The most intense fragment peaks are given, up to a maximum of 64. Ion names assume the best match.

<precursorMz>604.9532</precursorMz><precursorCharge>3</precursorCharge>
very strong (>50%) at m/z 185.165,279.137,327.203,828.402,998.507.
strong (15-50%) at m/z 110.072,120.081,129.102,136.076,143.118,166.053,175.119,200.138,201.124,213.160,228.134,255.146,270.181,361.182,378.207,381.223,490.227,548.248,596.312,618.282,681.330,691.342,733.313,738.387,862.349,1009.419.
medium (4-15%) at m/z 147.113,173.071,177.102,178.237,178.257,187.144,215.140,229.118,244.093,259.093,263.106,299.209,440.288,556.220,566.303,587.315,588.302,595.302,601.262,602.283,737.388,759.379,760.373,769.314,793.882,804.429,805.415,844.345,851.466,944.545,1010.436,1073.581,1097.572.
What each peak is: 175.119 -> y1 +R | 361.182 -> y3 +AD | 490.227 -> y4 +E | 618.282 -> y5 +Q | 733.313 -> y6 +D | 862.349 -> y7 +E | 1009.419 -> y8 +F | 691.342 -> b6 | 804.429 -> b7 +I | 601.262 -> y5-NH3 | 844.345 -> y7-H2O | 602.283 -> y10-H2O^2 | 270.181 -> internal GVI | 120.081 -> immonium F | 136.076 -> immonium Y
Candidate peptides:
- YKQDGVIFEDQEADR, probability 0.99
Monoisotopic mass: 1811.8326 Da
Mass error: +2.8 ppm
Bond coverage: 8 of 14
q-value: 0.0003
Precursor neutral mass: 1811.838 Da

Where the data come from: The material is from Moorella thermoacetica ATCC 39073. Proteomics of the Moorella thermoacetica-CdS photosynthetic biohybrid system, aiming to clarify electron transport, CO2 fixation and energy production. Cleavage enzyme: trypsin. Fragmentation was carried out by HCD, with Orbitrap Fusion Lumos as the instrument.